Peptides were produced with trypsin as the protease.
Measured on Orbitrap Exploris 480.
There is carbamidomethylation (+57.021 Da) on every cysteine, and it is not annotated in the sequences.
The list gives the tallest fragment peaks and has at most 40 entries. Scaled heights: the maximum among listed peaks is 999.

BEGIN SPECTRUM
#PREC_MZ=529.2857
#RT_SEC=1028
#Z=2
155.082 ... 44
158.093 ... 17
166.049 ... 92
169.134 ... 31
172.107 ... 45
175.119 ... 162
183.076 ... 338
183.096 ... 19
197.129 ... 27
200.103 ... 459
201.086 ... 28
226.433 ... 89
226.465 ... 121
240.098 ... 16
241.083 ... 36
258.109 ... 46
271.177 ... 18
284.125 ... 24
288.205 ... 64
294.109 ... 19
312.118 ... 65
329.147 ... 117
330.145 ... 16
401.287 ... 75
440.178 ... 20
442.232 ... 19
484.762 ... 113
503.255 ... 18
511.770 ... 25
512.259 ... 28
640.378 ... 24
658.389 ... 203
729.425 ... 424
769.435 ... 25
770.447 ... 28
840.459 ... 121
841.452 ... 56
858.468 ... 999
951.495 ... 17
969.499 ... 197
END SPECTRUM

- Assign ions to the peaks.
  175.119	y1
288.205	y2
401.287	y3
658.389	y5
729.425	y6
858.468	y7
200.103	b2
329.147	b3
158.093	y1-NH3
271.177	y2-NH3
640.378	y5-H2O
840.459	y7-H2O
969.499	y8-NH3
484.762	y8-H2O²⁺
183.076	b2-NH3
312.118	b3-NH3
172.107	a2
201.086	EA internal
240.098	QE-H2O internal
258.109	QE internal
442.232	AEQL internal

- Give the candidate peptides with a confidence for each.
  AQEAEQLLR
Posterior probability: 0.99

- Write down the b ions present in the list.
  b2 and b3.

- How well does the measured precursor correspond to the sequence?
  The expected m/z is 529.2855, making the error +0.4 ppm.

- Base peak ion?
  Ion y7 is the peak at m/z 858.468: the last 7 residues (EAEQLLR), charge 1+.